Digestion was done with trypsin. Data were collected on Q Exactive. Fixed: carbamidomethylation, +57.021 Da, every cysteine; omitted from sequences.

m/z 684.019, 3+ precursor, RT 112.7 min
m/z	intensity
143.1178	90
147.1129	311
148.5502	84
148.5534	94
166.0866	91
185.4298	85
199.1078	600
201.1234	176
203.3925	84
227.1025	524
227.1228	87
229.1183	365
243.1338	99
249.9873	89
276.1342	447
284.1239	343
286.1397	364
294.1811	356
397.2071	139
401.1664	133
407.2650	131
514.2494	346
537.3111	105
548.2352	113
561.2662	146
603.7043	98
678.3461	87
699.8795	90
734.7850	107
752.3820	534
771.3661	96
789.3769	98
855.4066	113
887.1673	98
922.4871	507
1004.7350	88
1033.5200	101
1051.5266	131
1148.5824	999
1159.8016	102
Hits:
#1 IDIGDFQLPEGLTDELFK: almost certain, 99%
PTMs: none | Matched intensity: 80% | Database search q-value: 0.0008
Interpreted peaks:
147.1129 y1
199.1078 PE-CO internal
201.1234 a2
227.1025 PE internal
229.1183 b2
243.1338 EL internal
276.1342 FQ internal
284.1239 PEG internal
286.1397 DIG internal
294.1811 y2
397.2071 LPEG internal
401.1664 DIGD internal
407.2650 y3
514.2494 b5
678.3461 prec-NH3+++
752.3820 y6
771.3661 b7-H2O
789.3769 b7
922.4871 y8
1033.5200 y9-H2O
1051.5266 y9
1148.5824 y10